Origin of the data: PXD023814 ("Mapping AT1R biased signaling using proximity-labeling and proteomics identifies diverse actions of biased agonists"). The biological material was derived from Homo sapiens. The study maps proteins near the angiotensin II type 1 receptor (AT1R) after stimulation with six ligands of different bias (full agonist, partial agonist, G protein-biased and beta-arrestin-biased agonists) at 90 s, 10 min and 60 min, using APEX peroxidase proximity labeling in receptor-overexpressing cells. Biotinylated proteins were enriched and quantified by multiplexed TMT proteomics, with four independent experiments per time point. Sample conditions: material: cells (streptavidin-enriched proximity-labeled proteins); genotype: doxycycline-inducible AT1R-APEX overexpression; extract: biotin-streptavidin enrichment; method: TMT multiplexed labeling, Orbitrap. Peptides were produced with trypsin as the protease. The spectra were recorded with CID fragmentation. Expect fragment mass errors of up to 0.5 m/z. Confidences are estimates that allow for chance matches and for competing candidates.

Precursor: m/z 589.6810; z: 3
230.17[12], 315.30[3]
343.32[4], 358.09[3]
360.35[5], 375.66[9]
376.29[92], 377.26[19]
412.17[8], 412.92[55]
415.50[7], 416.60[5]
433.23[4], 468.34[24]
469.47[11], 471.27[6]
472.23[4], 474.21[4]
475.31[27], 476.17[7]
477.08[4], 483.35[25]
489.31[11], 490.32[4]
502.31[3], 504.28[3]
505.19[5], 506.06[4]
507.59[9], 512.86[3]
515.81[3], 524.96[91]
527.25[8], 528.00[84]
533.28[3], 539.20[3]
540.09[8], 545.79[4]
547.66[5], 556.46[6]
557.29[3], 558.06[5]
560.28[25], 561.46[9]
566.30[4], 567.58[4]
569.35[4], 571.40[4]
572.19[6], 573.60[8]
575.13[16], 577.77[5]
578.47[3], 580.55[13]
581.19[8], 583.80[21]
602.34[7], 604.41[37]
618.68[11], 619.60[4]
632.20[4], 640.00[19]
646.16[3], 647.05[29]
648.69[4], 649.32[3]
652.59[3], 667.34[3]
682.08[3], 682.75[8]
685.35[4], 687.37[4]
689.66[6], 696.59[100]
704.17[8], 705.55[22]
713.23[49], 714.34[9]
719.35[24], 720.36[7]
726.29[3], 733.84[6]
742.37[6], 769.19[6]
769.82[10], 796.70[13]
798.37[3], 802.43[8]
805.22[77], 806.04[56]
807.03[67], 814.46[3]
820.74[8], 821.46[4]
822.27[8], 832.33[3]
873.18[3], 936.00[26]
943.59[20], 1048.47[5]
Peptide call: [+229.1629]-LQLETEIEALK[+229.1629] plus a sodium ion in place of a proton (+21.982 Da), site not determined, 90%
Protein match: Keratin, type I cytoskeletal 18 (KRT18, P05783)
Protein positions: 197-207
Precursor neutral mass: 1766.021 Da
Peaks accounted for: 376.29 is y1+ | 377.26 is y1+ 13C | 468.34 is y6-H2O++ | 483.35 is b6++ | 489.31 is y2+ | 490.32 is y2+ 13C | 528.00 is y7++ | 540.09 is b7++ | 560.28 is y3+ | 561.46 is y3+ 13C | 604.41 is b8++ | 640.00 is b9++ or y9-H2O++ | 696.59 is b10++ | 713.23 is b4+ or y10++ | 802.43 is y5+ | 814.46 is b5+